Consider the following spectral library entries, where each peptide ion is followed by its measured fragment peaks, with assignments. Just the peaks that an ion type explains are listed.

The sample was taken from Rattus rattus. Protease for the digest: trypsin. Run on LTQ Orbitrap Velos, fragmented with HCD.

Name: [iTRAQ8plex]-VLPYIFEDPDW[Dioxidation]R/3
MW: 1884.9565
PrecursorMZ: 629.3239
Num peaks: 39
102.055 20 immonium E
136.076 34 immonium Y
175.119 40 y1
233.129 95 int(PY-CO)
233.165 45 int(IF-CO)
249.123 90 int(FE-CO)
261.123 106 int(PY)
261.160 29 int(IF)
277.118 84 int(FE)
303.138 105 y4++
305.210 46 intact tag
374.207 49 int(LPY)
375.217 18 int(LPY) M+1
376.161 86 y2-NH3
376.282 41 a1
392.145 54 int(FED)
393.188 396 y2
404.278 455 b1
431.155 12 int(PDW[Dioxidation])
489.367 48 a2
491.188 14 y3-NH3
508.215 59 y3
517.362 865 b2
588.242 51 y4-NH3
605.268 999 y4
614.416 45 b3
703.270 19 y5-NH3
720.295 258 y5
749.483 131 a4
765.346 14 int(PYIFED)
777.478 632 b4
831.328 36 y6-H2O
849.338 192 y6
862.567 55 a5
890.561 256 b5
996.406 272 y7
1037.632 21 b6
1109.490 44 y8
1281.693 14 b8
Certainty: 90%

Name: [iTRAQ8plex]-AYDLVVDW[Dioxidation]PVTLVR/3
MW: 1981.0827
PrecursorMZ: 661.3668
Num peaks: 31
136.076 159 immonium Y
158.092 38 y1-NH3
169.134 117 int(PV-CO)
175.119 214 y1
197.129 51 int(PV)
215.103 57 int(VD)
274.187 43 y2
279.097 48 int(YD)
280.166 154 int(PVT-H2O)
298.177 64 int(PVT)
305.210 57 intact tag
334.103 47 int(DW[Dioxidation])
348.252 48 a1
376.247 700 b1
387.271 49 y3
433.173 59 int(VDW[Dioxidation])
488.319 147 y4
539.310 83 b2
587.387 59 y5
654.337 999 b3
684.440 427 y6
739.428 78 a4
767.421 547 b4
866.489 272 b5
885.483 140 y7-NH3
902.510 143 y7
965.557 106 b6
1017.536 204 y8
1080.587 43 b7
1116.607 103 y9
1298.653 50 b8
Certainty: 90%